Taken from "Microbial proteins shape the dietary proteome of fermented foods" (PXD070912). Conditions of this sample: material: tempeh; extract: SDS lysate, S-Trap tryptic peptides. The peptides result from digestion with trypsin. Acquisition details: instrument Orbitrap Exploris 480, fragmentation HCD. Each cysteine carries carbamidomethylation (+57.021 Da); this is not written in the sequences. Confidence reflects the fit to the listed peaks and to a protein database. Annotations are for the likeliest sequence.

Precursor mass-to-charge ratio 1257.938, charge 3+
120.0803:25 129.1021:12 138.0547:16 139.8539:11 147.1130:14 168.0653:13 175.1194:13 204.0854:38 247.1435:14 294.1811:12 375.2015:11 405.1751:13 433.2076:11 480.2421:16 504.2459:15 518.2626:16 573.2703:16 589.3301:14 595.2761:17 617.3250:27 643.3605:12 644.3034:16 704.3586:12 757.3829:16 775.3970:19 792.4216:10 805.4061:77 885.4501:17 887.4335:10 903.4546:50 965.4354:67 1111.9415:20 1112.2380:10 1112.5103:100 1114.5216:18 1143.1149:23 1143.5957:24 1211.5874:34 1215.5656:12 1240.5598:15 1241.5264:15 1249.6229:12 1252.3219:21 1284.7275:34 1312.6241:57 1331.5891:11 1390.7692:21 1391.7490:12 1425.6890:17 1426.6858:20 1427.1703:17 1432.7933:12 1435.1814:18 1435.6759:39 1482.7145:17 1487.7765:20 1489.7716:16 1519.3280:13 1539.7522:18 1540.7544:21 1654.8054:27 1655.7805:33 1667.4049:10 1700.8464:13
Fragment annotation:
- imm. F, 120.0803
- y1-H2O, 129.1021
- y1, 147.1130
- b2, 247.1435
- y2, 294.1811
- int. FADA, 405.1751
- b4, 433.2076
- y4, 480.2421
- b5, 504.2459
- a6, 589.3301
- y5, 595.2761
- b6, 617.3250
- b7, 704.3586
- b8-H2O, 757.3829
- b8, 775.3970
- y7, 805.4061
- b9-H2O, 885.4501
- b9, 903.4546
- y8, 965.4354
- y9, 1112.5103
- y10, 1211.5874
- y11, 1312.6241
- y12, 1425.6890
- y12 M+1, 1426.6858
- y26(2+), 1435.1814
- y26(2+) M+1, 1435.6759
- y13, 1482.7145
- y14, 1539.7522
- y14 M+1, 1540.7544
- y15, 1654.8054
Peptide candidates:
  VFADALSAQPDALNTFNDNLDGGLTVFCPLDDAFK (99%)
PTMs: only the fixed ones
Calculated mass: 3770.7774 Da
Matched intensity: 59%
Bond coverage: 20 of 34
Measured neutral mass: 3770.792 Da